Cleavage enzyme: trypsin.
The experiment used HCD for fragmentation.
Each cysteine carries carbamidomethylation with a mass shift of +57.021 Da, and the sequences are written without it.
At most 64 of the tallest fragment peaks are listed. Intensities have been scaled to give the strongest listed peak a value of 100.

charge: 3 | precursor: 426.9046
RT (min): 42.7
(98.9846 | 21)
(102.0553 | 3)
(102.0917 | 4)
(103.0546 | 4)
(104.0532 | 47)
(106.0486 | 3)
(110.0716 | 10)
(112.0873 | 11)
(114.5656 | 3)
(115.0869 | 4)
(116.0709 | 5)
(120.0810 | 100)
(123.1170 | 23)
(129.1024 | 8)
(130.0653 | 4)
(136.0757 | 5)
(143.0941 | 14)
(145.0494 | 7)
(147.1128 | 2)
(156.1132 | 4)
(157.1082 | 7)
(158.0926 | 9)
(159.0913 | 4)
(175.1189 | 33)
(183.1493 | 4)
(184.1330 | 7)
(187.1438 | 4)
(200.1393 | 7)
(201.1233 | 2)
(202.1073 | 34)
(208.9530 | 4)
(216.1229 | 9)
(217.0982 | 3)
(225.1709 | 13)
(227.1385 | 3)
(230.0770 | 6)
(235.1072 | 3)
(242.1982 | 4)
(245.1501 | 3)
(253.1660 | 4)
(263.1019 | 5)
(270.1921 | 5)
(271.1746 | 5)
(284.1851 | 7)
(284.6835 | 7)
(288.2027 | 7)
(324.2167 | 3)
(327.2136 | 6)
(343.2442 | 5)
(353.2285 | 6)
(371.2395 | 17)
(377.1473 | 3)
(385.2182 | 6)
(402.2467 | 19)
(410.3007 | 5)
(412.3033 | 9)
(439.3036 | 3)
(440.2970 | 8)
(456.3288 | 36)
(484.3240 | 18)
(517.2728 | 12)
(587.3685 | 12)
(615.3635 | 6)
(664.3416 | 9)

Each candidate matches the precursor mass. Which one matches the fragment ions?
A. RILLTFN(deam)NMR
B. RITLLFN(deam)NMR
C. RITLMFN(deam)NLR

Selected: C, RITLMFN(deam)NLR.

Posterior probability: 99%
Marked peaks: {"104.05": "imm. M", "112.09": "imm. R-17", "120.08": "imm. F", "157.11": "y1-18", "158.09": "y1-17", "175.12": "y1", "230.08": "N(deam)N internal", "235.11": "FN(deam)-28 internal", "242.20": "a2", "253.17": "b2-17", "263.10": "FN(deam) internal", "270.19": "b2", "271.17": "y2-17", "288.20": "y2", "343.24": "a3", "353.23": "b3-18", "371.24": "b3", "377.15": "FN(deam)N internal", "385.22": "y3-17", "402.25": "y3", "456.33": "a4", "484.32": "b4", "517.27": "y4", "587.37": "a5", "615.36": "b5", "664.34": "y5"}